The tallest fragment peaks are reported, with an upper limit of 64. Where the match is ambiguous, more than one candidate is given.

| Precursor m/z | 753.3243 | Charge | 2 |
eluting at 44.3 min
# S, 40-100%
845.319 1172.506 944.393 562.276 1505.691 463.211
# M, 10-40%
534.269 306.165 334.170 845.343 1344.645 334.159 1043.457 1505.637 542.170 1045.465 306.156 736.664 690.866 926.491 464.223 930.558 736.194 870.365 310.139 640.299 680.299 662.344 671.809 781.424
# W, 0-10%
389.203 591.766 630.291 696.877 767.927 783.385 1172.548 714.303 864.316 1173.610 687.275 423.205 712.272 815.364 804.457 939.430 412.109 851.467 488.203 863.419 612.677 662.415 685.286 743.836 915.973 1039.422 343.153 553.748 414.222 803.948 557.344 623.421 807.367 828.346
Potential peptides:
1. FWEVVC(+57.02)DEHGID [fairly confident, 90%]
Monoisotopic mass: 1504.6293 Da; Share of listed intensity explained: 36%; Bonds covered: 5 of 11; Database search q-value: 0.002; Precursor neutral mass: 1504.634 Da; Order not shown by the fragments: F1-W2, D7-D12
Fragment matches: 685.286 is y6; 845.319 is y7; 944.393 is y8; 1043.457 is y9; 1172.506 is y10; 334.159 is b2; 562.276 is b4; 423.205 is y4-H2O; 306.165 is a2; 542.170 is int. C(+57.02)DEH

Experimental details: The sample was taken from Arabidopsis thaliana. Experimental condition: material: seedlings; time: 10 days; extract: anti-GFP immunoprecipitation. Proteolysis: trypsin. Instrument: timsTOF Pro; fragmentation: CID.